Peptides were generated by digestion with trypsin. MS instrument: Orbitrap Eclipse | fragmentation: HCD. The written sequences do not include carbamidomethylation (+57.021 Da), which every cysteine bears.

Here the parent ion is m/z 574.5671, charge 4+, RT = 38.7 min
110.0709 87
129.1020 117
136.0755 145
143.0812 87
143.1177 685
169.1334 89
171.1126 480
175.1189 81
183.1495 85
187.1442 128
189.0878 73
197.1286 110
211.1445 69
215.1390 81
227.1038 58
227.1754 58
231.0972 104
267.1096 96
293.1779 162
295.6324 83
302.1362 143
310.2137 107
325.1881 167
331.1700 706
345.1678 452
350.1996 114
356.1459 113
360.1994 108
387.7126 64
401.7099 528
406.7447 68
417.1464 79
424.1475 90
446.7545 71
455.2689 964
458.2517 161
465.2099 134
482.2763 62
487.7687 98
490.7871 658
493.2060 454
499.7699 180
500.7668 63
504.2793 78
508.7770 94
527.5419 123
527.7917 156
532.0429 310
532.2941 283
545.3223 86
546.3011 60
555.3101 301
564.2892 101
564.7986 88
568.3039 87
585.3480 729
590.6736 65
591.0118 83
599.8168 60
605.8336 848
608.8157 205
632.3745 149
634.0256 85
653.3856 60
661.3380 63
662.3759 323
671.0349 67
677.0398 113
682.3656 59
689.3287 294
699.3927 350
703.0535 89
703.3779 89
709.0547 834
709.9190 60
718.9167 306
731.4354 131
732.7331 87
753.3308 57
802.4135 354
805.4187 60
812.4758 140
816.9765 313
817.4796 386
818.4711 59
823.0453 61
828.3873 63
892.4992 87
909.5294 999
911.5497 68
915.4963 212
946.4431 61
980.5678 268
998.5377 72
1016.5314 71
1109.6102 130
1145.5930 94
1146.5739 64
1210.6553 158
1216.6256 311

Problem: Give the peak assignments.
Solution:
175.1189	y1 +R
360.1994	y3 +AN
585.3480	y5 +PK
293.1779	y5++
699.3927	y6 +N
350.1996	y6++
812.4758	y7 +L
406.7447	y7++
909.5294	y8 +P
455.2689	y8++
980.5678	y9 +A
490.7871	y9++
1109.6102	y10 +E
555.3101	y10++
1210.6553	y11 +T
605.8336	y11++
662.3759	y12++ +L
718.9167	y13++ +L
816.9765	y15++ +PV
590.6736	y16+++ +H
709.0547	y19+++ +PEE
532.0429	y19++++
732.7331	y20+++ +A
171.1126	b2 +VA
682.3656	y6-NH3
892.4992	y8-NH3
446.7545	y8-NH3++
482.2763	y9-NH3++
546.3011	y10-H2O++
143.1177	a2
169.1334	PV-CO internal
183.1495	PL-CO internal
187.1442	LT-CO internal
197.1286	PV internal
211.1445	PL internal
215.1390	LT internal
227.1038	PE internal
227.1754	LL internal
231.0972	TE internal
267.1096	EH internal
302.1362	TEA internal
310.2137	PVL internal
325.1881	PLN internal
356.1459	PEE internal
493.2060	PEEH internal
653.3856	PVLLTE internal
689.3287	PEEHPV internal
110.0709	imm. H
532.2941	y19++++ 13C
591.0118	y16+++ 13C
817.4796	y15++ 13C

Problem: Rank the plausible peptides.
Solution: VAPEEHPVLLTEAPLNPKANR (0.99)